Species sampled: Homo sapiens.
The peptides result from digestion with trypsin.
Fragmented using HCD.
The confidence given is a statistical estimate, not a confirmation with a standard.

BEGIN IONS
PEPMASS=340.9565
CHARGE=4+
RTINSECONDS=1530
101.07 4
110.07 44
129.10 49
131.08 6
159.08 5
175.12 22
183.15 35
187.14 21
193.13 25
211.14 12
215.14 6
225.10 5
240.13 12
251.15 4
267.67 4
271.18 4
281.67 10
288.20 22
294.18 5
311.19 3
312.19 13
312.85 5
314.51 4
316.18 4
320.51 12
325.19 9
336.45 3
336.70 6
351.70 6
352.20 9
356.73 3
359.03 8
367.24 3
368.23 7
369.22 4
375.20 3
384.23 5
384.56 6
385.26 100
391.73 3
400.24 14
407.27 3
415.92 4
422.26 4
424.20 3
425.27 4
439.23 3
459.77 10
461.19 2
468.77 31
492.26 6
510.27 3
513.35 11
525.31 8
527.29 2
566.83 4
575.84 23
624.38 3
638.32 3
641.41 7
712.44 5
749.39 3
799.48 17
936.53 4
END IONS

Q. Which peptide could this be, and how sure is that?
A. PITLHSAQKPLR (confident, 99%)

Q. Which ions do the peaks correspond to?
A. y_1 = 175.12, y_2 = 288.20, y_3 = 385.26, y_3 2+ = 193.13, y_4 = 513.35, y_5 = 641.41, y_6 = 712.44, y_6 2+ = 356.73, y_7 = 799.48, y_7 2+ = 400.24, y_8 = 936.53, y_8 2+ = 468.77, y_8 3+ = 312.85, y_9 2+ = 525.31, y_10 2+ = 575.84, y_10 3+ = 384.23, b_2 = 211.14, b_3 = 312.19, b_4 = 425.27, b_5 2+ = 281.67, b_6 2+ = 325.19, y_2-NH3 = 271.18, y_3-H2O = 367.24, y_3-NH3 = 368.23, y_5-NH3 = 624.38, y_7-NH3 2+ = 391.73, y_8-H2O 2+ = 459.77, y_10-H2O 2+ = 566.83, b_3-H2O = 294.18, b_4-H2O = 407.27, b_6-H2O 2+ = 316.18, b_7-H2O 2+ = 351.70, a_2 = 183.15, precursor-H2O 4+ = 336.45, precursor-NH3 4+ = 336.70, internal SA-CO = 131.08, internal SA = 159.08, internal IT-CO = 187.14, internal IT = 215.14, internal HS = 225.10, internal LH = 251.15, internal TLH = 352.20, internal HSAQ = 424.20, internal TLHS = 439.23, Q immonium = 101.07, H immonium = 110.07, y_10 3+ isotope = 384.56